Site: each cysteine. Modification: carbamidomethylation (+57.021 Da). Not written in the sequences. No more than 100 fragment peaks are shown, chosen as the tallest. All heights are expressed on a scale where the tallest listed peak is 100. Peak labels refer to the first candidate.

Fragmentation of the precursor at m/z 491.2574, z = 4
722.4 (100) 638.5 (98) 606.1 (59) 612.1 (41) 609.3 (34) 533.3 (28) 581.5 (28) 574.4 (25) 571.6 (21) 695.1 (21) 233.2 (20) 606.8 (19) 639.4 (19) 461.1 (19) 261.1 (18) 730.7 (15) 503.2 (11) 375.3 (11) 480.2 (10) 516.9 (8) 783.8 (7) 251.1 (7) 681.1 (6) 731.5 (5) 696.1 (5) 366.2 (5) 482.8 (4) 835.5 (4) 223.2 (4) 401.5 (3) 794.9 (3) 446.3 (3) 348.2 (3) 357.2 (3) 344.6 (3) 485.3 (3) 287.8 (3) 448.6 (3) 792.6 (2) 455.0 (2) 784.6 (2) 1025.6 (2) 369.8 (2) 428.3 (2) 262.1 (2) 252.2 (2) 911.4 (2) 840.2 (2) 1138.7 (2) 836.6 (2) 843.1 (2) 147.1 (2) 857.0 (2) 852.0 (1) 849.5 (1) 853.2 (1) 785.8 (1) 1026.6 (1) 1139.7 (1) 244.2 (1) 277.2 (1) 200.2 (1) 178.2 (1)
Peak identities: 375.3 y3 | 503.2 y4 | 574.4 y5 | 287.8 y5++ | 461.1 y11+++ | 533.3 y13+++ | 571.6 y14+++ | 609.3 y15+++ | 251.1 b2 | 366.2 b3 | 369.8 b6++ | 516.9 b8++ | 581.5 b9++ | 638.5 b10++ | 695.1 b11++ | 730.7 b12++ | 606.1 b15+++ | 357.2 y3-H2O | 485.3 y4-H2O | 233.2 b2-H2O | 348.2 b3-H2O | 223.2 a2
Putative IDs:
  HLDTDRFFENIAKLDK - 99%
Molecular formula: C88H136N24O27
Calculated monoisotopic mass: 1961.0007 Da
Explained intensity: 59%
Cleavages seen: 12 of 15
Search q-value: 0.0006
Species: Staphylococcus aureus
Neutral mass: 1961.000 Da

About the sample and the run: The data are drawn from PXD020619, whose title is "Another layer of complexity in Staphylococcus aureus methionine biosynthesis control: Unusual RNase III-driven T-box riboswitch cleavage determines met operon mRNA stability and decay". The sample comes from Staphylococcus aureus subsp. aureus str. Newman. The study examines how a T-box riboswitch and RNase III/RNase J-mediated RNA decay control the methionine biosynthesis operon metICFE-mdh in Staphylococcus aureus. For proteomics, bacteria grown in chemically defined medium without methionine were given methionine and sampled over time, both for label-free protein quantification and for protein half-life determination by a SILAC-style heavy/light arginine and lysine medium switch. Experimental condition: strain: Newman; material: cells; medium: chemically defined medium without methionine; treatment: methionine addition after methionine deprivation; dose: 10 mM methionine. The peptides come from proteins digested with trypsin. Fragment tolerance: 0.5 m/z.